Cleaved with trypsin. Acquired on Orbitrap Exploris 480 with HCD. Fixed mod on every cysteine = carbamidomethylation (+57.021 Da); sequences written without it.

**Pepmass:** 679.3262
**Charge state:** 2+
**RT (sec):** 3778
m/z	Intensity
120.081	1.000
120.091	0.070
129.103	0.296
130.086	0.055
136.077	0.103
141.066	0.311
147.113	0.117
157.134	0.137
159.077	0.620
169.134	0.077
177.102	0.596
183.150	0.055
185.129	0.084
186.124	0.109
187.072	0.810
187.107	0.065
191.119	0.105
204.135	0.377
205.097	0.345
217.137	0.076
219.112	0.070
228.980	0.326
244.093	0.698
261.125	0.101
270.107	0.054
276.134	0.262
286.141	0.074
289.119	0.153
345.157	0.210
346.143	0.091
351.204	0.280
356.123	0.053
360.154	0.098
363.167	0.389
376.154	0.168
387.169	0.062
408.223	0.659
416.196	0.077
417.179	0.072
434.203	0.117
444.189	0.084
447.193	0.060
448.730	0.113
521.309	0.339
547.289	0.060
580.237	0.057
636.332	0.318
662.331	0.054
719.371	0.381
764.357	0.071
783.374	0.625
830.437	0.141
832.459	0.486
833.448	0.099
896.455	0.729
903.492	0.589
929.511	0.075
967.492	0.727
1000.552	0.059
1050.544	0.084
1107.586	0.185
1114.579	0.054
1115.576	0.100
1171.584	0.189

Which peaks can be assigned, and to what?
ion	m/z
immonium F	120.081
b2	187.072
y8	896.455
y9	967.492
b3	244.093
y4	408.223
y7	783.374
a2	159.077
int(GF-CO)	177.102
y9-CH4SO	903.492
y8-CH4SO	832.459
y7-CH4SO	719.371
y2	204.135
int(GF)	205.097
y5	521.309
y6	636.332
y1-H2O	129.103
y3	351.204
int(GFA)	276.134
y11	1171.584
y11-CH4SO	1107.586
int(LM[Oxidation]D)	376.154
int(AL-CO)	157.134
y1	147.113
y8++	448.730
y2-H2O	186.124
int(FA-CO)	191.119
int(LM[Oxidation])	261.125
int(AL)	185.129
b5-H2O	444.189
int(DLG)	286.141
int(FA)	219.112
y2-NH3	187.107
int(ALM[Oxidation]D)	447.193
y1-NH3	130.086

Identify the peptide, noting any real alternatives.
GEGFALM[Oxidation]DLGFGK
Certainty: secure
Next best: nothing close

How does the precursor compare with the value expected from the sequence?
Calculated m/z 679.3265 implies an error of -0.4 ppm.